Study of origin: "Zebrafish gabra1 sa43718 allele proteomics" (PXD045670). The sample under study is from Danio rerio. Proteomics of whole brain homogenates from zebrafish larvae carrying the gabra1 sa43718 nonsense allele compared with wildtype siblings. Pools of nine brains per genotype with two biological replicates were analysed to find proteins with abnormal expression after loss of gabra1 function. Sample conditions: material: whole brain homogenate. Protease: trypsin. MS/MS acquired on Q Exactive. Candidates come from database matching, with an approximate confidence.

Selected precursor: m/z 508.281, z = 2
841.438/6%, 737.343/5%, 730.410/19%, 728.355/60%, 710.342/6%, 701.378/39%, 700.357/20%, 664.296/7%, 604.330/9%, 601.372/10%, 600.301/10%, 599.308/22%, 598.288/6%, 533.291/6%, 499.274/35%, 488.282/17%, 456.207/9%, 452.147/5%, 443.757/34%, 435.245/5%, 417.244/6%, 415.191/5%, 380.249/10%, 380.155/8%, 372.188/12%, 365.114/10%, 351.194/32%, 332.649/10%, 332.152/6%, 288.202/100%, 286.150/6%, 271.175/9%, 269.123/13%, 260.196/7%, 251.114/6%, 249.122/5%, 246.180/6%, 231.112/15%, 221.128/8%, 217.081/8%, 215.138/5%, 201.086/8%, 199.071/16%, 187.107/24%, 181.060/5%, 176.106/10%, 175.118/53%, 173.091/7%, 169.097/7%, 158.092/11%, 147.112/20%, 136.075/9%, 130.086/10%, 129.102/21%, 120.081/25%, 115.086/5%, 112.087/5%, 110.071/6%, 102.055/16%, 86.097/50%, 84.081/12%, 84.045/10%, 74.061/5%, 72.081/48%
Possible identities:
  EREIAEIR, toss-up
  EREIAELR, toss-up
Observed mass: 1014.547 Da
Identified fragments, assuming the first: 84.05 (imm. E-H2O), 86.10 (imm. L/I), 102.06 (a1), 112.09 (imm. R-NH3), 158.09 (y1-NH3), 173.09 (int AE-CO), 175.12 (y1), 201.09 (int AE), 269.12 (b2-NH3), 271.18 (y2-NH3), 286.15 (b2), 288.20 (y2), 415.19 (b3), 417.24 (y3), 435.25 (y7-NH3++), 443.76 (y7++), 488.28 (y4), 499.27 (parent-H2O++), 599.31 (b5), 700.36 (a6), 710.34 (b6-H2O), 728.36 (b6), 730.41 (y6), 841.44 (b7)